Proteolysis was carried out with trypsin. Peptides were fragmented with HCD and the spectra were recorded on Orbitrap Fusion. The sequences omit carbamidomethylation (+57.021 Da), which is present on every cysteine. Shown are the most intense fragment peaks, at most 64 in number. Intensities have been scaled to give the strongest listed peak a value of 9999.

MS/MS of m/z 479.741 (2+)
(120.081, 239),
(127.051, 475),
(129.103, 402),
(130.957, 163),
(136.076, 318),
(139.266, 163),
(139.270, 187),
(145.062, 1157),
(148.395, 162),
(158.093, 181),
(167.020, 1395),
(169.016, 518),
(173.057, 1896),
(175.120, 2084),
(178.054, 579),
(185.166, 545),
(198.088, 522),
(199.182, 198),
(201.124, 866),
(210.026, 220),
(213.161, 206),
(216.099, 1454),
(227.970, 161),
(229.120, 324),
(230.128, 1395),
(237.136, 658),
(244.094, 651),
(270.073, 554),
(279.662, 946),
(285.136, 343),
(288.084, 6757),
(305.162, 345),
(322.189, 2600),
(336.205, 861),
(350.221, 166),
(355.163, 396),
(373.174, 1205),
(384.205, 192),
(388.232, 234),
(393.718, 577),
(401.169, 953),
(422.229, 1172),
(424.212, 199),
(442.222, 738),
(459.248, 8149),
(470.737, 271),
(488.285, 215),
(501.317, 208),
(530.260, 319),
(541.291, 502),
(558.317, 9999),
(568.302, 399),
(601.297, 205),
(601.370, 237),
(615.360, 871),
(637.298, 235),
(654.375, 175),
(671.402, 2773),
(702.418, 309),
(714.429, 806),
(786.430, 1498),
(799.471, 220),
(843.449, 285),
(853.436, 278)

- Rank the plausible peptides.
  DGDIVHFR
Reliability: confident

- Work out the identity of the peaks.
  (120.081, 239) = immonium F,
(127.051, 475) = n/a,
(129.103, 402) = n/a,
(130.957, 163) = n/a,
(136.076, 318) = n/a,
(139.266, 163) = n/a,
(139.270, 187) = n/a,
(145.062, 1157) = a2+,
(148.395, 162) = n/a,
(158.093, 181) = y1-NH3+,
(167.020, 1395) = n/a,
(169.016, 518) = n/a,
(173.057, 1896) = b2+,
(175.120, 2084) = y1+,
(178.054, 579) = n/a,
(185.166, 545) = int IV-CO,
(198.088, 522) = n/a,
(199.182, 198) = n/a,
(201.124, 866) = int DI-CO,
(210.026, 220) = n/a,
(213.161, 206) = int IV,
(216.099, 1454) = n/a,
(227.970, 161) = n/a,
(229.120, 324) = int DI,
(230.128, 1395) = n/a,
(237.136, 658) = int VH,
(244.094, 651) = n/a,
(270.073, 554) = b3-H2O+,
(279.662, 946) = y4++,
(285.136, 343) = int HF,
(288.084, 6757) = b3+,
(305.162, 345) = y2-NH3+,
(322.189, 2600) = y2+,
(336.205, 861) = y5++,
(350.221, 166) = int IVH,
(355.163, 396) = n/a,
(373.174, 1205) = a4+,
(384.205, 192) = int VHF,
(388.232, 234) = n/a,
(393.718, 577) = y6++,
(401.169, 953) = b4+,
(422.229, 1172) = y7++,
(424.212, 199) = n/a,
(442.222, 738) = y3-NH3+,
(459.248, 8149) = y3+,
(470.737, 271) = prec-H2O++,
(488.285, 215) = n/a,
(501.317, 208) = n/a,
(530.260, 319) = n/a,
(541.291, 502) = y4-NH3+,
(558.317, 9999) = y4+,
(568.302, 399) = n/a,
(601.297, 205) = n/a,
(601.370, 237) = n/a,
(615.360, 871) = n/a,
(637.298, 235) = b6+,
(654.375, 175) = y5-NH3+,
(671.402, 2773) = y5+,
(702.418, 309) = n/a,
(714.429, 806) = n/a,
(786.430, 1498) = y6+,
(799.471, 220) = n/a,
(843.449, 285) = y7+,
(853.436, 278) = n/a

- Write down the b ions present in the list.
  b2, b3, b4 and b6.

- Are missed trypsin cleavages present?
  None present.

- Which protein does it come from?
  Ribosome-binding ATPase YchF (ychF, Q1PWD1, Kuenenia stuttgartiensis), residues 352 to 359.

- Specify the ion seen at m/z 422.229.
  For m/z 422.229, the assignment is y7++: the last 7 residues (GDIVHFR), charge 2+.